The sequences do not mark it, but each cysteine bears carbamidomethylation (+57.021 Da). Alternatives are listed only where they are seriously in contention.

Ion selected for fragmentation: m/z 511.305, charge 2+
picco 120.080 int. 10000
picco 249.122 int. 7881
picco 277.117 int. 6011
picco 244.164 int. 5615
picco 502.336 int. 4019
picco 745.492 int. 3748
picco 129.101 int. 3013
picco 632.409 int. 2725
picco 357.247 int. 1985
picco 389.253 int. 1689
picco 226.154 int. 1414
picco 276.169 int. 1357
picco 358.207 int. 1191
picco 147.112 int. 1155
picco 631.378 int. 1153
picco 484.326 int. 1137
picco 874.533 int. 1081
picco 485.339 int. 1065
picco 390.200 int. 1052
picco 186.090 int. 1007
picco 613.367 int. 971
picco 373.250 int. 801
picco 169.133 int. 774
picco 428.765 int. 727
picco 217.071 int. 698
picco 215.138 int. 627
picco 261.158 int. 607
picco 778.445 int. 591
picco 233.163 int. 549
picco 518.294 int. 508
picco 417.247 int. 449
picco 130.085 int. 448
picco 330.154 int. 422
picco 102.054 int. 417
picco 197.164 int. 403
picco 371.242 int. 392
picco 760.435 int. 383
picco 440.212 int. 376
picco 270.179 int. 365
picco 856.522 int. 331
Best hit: FELFKLPK (prob. 0.99)
Modified residues: none | Chemical formula: C52H80N10O11 | Calculated monoisotopic mass: 1020.6008 Da | Intensity explained: 86% | Bond coverage: 7 of 7 | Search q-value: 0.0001
Marked peaks: 102.054 (imm E), 120.080 (imm F), 129.101 (y1-H2O), 130.085 (y1-NH3), 147.112 (y1), 226.154 (y2-H2O), 233.163 (int LF-CO), 244.164 (y2), 249.122 (a2), 261.158 (int LF), 276.169 (int FK), 277.117 (b2), 357.247 (y3), 373.250 (y6²⁺), 389.253 (int LFK), 390.200 (b3), 428.765 (y7-H2O²⁺), 485.339 (y4), 502.336 (int LFKL), 518.294 (int ELFK), 632.409 (y5), 745.492 (y6), 760.435 (b6-H2O), 778.445 (b6), 856.522 (y7-H2O), 874.533 (y7)

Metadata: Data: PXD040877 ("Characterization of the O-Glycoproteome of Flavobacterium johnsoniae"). Organism(s): Flavobacterium johnsoniae UW101. Conditions of this sample: strain: UW101; material: soluble fraction; extract: SDS-PAGE gel bands, trypsin digest. The sample was digested using trypsin. MS used: Orbitrap Fusion Lumos.